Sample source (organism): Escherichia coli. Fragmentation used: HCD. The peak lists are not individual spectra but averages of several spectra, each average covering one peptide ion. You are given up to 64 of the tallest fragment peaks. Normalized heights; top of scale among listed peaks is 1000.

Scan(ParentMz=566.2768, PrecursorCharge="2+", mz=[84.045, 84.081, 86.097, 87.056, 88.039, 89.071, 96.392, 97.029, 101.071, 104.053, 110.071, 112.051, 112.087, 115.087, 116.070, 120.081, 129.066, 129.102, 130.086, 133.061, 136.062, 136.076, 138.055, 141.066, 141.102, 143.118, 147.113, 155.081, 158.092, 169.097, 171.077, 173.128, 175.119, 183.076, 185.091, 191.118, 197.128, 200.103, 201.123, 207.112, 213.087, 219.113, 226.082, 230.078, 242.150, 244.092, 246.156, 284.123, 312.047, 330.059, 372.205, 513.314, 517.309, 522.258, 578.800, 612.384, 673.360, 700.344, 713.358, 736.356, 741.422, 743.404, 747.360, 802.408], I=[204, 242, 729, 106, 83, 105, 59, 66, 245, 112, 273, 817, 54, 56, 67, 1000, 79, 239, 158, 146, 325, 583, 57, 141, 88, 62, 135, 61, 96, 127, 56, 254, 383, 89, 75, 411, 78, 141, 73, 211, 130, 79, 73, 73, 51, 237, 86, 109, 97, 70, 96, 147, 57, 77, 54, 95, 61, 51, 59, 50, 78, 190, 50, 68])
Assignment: GN[Deamidated]AM[Oxidation]EVGPLAR
Estimated confidence: firm
Formula: C46H78N14O17S | Theoretical neutral mass: 1130.5390 Da | Backbone bonds with an ion: 6 of 10 | Source protein: Hydrogenase-1 large chain (hyaB, P0ACD8) | Order not shown by the fragments: G1-A3, G7-L9
Assigned peaks: 86.097 is Imm-L/I, 175.119 is y1, 244.092 is b3, 84.045 is Imm-E-H2O, 513.314 is y5, 104.053 is Imm-M, 158.092 is y1-NH3, 612.384 is y6, 246.156 is y2, 741.422 is y7, 226.082 is b3-H2O, 112.087 is Imm-R-NH3